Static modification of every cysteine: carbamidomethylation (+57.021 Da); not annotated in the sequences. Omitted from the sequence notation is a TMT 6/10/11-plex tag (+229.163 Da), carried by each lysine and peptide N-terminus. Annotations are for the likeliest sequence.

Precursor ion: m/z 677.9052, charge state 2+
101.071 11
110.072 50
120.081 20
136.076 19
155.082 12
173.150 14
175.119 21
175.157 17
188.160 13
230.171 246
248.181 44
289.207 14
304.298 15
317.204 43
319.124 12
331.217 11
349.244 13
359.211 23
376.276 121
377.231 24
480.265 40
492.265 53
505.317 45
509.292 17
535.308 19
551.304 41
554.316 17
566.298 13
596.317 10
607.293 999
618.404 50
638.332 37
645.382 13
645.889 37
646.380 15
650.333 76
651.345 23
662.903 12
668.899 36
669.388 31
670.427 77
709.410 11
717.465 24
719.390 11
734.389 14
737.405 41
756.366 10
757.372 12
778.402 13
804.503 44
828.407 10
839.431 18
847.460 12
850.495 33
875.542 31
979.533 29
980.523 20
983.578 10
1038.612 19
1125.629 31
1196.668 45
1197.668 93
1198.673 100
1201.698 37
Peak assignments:
| m/z | ion |
|---|---|
| 376.276 | y1 +K |
| 505.317 | y2 +E |
| 618.404 | y3 +I |
| 717.465 | y4 +V |
| 804.503 | y5 +S |
| 875.542 | y6 +A |
| 1038.612 | y7 +Y |
| 317.204 | b1 +S |
| 480.265 | b2 +Y |
| 551.304 | b3 +A |
| 638.332 | b4 +S |
| 737.405 | b5 +V |
| 850.495 | b6 +I |
| 979.533 | b7 +E |
| 719.390 | b5-H2O |
| 289.207 | a1 |
| 709.410 | a5 |
| 668.899 | prec-H2O²⁺ |
| 669.388 | prec-NH3²⁺ |
| 136.076 | immonium Y |
| 230.171 | cleaved tag |
Potential peptides:
#1 SYASVIEK: 99%
Chemical formula: C56[13C]8H105N11[15N]2O18 | Theoretical neutral mass: 1353.7910 Da | Intensity explained: 31% | Order not fixed by the main ion series: none

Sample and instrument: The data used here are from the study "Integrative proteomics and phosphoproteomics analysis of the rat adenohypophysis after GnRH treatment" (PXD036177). Material from Rattus norvegicus was analysed. The sample: material: adenohypophysis; multiplexed conditions: negative control and GnRH (gonadorelin) treated. The enzyme used for digestion was trypsin. Setup: Q Exactive HF, HCD.